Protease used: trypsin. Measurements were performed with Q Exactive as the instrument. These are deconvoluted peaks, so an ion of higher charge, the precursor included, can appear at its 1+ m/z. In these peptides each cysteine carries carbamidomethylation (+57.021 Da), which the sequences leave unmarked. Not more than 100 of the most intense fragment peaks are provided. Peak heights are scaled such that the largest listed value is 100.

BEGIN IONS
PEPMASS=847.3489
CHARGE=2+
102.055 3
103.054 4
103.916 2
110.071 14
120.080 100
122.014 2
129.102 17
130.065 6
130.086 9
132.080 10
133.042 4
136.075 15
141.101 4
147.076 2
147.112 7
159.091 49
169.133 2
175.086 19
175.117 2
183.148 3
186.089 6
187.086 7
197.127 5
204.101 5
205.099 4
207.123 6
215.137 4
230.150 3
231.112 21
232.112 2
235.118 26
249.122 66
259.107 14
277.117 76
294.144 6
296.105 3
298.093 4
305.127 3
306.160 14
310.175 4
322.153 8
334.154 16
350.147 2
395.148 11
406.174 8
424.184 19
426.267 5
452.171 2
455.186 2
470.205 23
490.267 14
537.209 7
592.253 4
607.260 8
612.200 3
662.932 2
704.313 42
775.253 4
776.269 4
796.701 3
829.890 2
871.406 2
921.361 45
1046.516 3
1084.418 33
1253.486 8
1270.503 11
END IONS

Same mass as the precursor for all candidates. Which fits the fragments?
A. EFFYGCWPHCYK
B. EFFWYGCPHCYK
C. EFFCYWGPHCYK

Answer: B
Looking at matched b and y ions, we get 8 for A, 10 for B and 8 for C.

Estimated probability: 0.99
Annotated peaks:
a1: 102.055
immonium H: 110.071
immonium F: 120.080
y1-18: 129.102
y1-17: 130.086
immonium C(cam): 133.042
immonium Y: 136.075
y1: 147.112
immonium W: 159.091
internal PH-28: 207.123
internal PH: 235.118
a2: 249.122
b2-18: 259.107
b2: 277.117
internal HC: 298.093
internal FW-28: 306.160
y2: 310.175
internal WY-28: 322.153
internal FW: 334.154
internal WY: 350.147
internal CPH: 395.148
b3-18: 406.174
b3: 424.184
internal GCPH: 452.171
y3: 470.205
b4-18: 592.253
y4: 607.260
y5: 704.313
y7: 921.361
y8: 1084.418
y9-17: 1253.486
y9: 1270.503